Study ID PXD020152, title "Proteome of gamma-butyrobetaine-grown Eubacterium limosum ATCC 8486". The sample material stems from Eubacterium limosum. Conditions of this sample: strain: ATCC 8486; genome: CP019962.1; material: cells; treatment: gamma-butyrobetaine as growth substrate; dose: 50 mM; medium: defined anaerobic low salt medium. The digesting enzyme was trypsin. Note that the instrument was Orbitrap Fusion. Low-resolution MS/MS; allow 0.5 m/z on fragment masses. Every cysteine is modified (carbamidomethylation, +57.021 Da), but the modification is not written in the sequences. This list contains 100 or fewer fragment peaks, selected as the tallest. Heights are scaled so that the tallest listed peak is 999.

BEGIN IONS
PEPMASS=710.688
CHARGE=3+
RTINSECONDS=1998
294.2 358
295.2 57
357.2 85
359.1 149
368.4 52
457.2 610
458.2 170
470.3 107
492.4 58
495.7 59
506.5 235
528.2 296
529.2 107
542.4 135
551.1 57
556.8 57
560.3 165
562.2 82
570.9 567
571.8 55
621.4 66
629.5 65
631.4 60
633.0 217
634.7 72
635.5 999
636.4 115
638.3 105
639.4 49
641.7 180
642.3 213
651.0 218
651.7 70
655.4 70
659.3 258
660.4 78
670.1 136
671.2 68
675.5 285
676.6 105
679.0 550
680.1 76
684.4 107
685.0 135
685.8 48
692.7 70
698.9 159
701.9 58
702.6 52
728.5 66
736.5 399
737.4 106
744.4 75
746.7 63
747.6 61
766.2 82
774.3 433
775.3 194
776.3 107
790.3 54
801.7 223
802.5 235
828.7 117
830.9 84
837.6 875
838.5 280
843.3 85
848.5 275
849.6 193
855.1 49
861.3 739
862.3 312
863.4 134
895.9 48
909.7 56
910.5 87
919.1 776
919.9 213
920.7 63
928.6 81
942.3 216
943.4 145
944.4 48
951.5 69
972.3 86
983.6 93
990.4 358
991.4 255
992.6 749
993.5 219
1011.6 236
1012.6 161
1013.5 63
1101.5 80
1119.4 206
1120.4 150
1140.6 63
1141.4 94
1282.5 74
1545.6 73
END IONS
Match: LDLKPAPLYEESDMAYFK 99%
Modifications: none
Calculated mass: 2129.0391 Da
Intensity explained: 65%
Backbone bonds with an ion: 14 of 17
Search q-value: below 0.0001
Neutral mass: 2129.042 Da
Identified fragments: 294.2 y2 | 368.4 b7++ | 457.2 y3 | 458.2 y3 isotope | 470.3 b4 | 495.7 y8++ | 506.5 b9++ | 528.2 y4 | 529.2 y4 isotope | 560.3 y9++ | 570.9 b10++ | 621.4 b6-NH3 | 635.5 b11++ | 638.3 b6 | 639.4 b6 isotope | 641.7 y10++ | 659.3 y5 | 660.4 y5 isotope | 679.0 b12++ | 736.5 b13++ | 774.3 y6 | 775.3 y6 isotope | 830.9 y14++ | 837.6 b15++ | 843.3 y7-H2O | 848.5 b8 | 849.6 b8 isotope | 861.3 y7 | 862.3 y7 isotope | 919.1 b16++ | 951.5 y16++ | 983.6 b17-H2O++ | 990.4 y8 | 991.4 y8 isotope | 992.6 b17++ | 1011.6 b9 | 1012.6 b9 isotope | 1119.4 y9 | 1120.4 y9 isotope | 1140.6 b10 | 1282.5 y10 | 1545.6 y13-H2O